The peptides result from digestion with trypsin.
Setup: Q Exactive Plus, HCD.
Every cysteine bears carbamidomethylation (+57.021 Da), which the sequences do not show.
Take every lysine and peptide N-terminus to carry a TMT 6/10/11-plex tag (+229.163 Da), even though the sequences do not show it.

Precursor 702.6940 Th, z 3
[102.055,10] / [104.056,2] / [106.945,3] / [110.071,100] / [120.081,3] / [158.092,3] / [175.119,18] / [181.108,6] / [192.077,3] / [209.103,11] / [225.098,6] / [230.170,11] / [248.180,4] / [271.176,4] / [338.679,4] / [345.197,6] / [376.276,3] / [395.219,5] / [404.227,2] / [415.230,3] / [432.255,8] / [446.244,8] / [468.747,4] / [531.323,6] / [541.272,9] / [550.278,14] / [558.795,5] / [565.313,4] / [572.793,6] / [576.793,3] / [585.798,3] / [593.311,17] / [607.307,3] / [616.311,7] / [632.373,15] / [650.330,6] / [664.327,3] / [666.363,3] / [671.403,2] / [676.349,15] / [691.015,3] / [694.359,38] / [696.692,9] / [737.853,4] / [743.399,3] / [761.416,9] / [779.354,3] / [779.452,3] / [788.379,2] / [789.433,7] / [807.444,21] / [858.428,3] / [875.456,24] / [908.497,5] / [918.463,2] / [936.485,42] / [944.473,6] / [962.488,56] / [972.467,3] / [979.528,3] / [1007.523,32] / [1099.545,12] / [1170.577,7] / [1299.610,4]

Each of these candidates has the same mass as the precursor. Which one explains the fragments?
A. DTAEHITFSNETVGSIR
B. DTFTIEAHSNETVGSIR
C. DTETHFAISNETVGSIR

B = DTFTIEAHSNETVGSIR. Matched b and y fragment ions: 13 for A, 22 for B and 14 for C.

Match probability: 99%
Peak identities:
- E immonium, 102.055
- H immonium, 110.071
- F immonium, 120.081
- y(1)-NH3, 158.092
- y(1), 175.119
- int AH-CO, 181.108
- int AH, 209.103
- int HS, 225.098
- tag ion, 230.170
- y(2)-NH3, 271.176
- b(1), 345.197
- y(4)-NH3, 415.230
- y(4), 432.255
- b(2), 446.244
- y(5), 531.323
- y(10)-H2O^2, 541.272
- y(10)^2, 550.278
- a(3), 565.313
- b(8)^2, 572.793
- y(11)-H2O^2, 576.793
- y(11)^2, 585.798
- b(3), 593.311
- b(9)-H2O^2, 607.307
- b(9)^2, 616.311
- y(6), 632.373
- b(10)-H2O^2, 664.327
- a(4), 666.363
- b(4)-H2O, 676.349
- b(4), 694.359
- parent-H2O^3, 696.692
- b(11)^2, 737.853
- y(7)-H2O, 743.399
- y(7), 761.416
- a(5), 779.452
- b(12)^2, 788.379
- b(5)-H2O, 789.433
- b(5), 807.444
- y(8)-NH3, 858.428
- y(8), 875.456
- a(6), 908.497
- b(6), 936.485
- y(9)-H2O, 944.473
- y(9), 962.488
- a(7), 979.528
- b(7), 1007.523
- y(10), 1099.545
- y(11), 1170.577